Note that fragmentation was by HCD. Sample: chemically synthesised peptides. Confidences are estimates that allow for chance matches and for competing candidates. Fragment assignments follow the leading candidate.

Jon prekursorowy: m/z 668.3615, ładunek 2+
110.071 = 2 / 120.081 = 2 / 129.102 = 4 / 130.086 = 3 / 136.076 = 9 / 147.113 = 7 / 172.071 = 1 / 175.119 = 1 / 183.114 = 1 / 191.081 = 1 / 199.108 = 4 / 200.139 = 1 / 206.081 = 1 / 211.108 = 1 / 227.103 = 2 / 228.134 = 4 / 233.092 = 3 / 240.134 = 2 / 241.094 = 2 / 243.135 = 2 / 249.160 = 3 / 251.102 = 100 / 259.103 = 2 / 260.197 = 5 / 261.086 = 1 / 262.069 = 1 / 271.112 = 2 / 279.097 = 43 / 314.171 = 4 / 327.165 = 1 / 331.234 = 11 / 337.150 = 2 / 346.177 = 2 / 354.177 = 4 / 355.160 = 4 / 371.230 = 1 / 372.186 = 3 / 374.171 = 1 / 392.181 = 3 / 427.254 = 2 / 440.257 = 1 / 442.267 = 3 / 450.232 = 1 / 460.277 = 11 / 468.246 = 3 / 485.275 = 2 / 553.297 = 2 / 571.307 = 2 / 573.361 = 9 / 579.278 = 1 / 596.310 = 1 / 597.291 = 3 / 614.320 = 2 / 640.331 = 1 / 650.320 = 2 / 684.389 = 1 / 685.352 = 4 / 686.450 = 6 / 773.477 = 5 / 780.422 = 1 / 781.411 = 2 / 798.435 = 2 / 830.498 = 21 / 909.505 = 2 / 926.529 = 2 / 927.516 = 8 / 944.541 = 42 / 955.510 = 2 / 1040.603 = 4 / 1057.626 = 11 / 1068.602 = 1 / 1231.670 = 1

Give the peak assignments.
129.102 = y1-H2O | 130.086 = y1-NH3 | 136.076 = imm Y | 147.113 = y1 | 172.071 = int. NG | 200.139 = int. IN-CO | 228.134 = int. IN | 241.094 = int. NGS-H2O | 243.135 = int. LE | 251.102 = a2 | 259.103 = int. NGS | 260.197 = y2 | 261.086 = b2-H2O | 279.097 = b2 | 314.171 = int. LEA | 331.234 = y3 | 371.230 = int. GSLL | 372.186 = int. INGS | 374.171 = b3-H2O | 392.181 = b3 | 427.254 = int. LLEA | 442.267 = y4-H2O | 460.277 = y4 | 573.361 = y5 | 686.450 = y6 | 773.477 = y7 | 830.498 = y8 | 926.529 = y9-H2O | 927.516 = y9-NH3 | 944.541 = y9 | 1040.603 = y10-NH3 | 1057.626 = y10

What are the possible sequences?
DYINGSLLEALK (secure, 99%)

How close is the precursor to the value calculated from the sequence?
That is an error of +0.2 ppm, since the calculated m/z is 668.3614.

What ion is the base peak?
At m/z 251.102: a2, corresponding to the first 2 residues (DY), charge 1+, minus CO.